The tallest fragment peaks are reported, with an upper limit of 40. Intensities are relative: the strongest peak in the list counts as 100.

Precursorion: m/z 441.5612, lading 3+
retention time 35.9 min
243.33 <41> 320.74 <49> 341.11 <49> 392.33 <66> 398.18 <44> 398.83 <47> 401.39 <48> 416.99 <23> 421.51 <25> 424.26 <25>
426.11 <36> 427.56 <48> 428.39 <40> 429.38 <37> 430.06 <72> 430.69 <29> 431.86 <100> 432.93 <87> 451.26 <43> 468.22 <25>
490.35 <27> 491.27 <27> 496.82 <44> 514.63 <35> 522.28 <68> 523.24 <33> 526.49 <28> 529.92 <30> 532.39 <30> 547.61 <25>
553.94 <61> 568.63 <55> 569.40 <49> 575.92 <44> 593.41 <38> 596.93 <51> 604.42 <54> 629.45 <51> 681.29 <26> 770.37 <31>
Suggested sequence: DATSLNQAALYR
Match confidence: very likely
Calculated monoisotopic mass: 1321.6626 Da; Share of listed intensity explained: 14%; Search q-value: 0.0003; From protein: Peroxisomal multifunctional enzyme type 2 (Hsd17b4, P51660); Species: Mus musculus; Measured neutral mass: 1321.662 Da; Residues the ladder does not order: A2-Q7, L10-R12
Annotation:
401.39	b8++
451.26	y3+
522.28	y4+
593.41	y5+
604.42	y11++

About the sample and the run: The sample analysed here came from Mus musculus. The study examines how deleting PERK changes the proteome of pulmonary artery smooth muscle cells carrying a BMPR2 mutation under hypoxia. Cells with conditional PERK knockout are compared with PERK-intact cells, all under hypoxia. Sample details: material: pulmonary artery smooth muscle cells; treatment: hypoxia. Protease: trypsin. What were the spectra measured on? Orbitrap Fusion ETD. Low-resolution MS/MS; allow 0.5 m/z on fragment masses.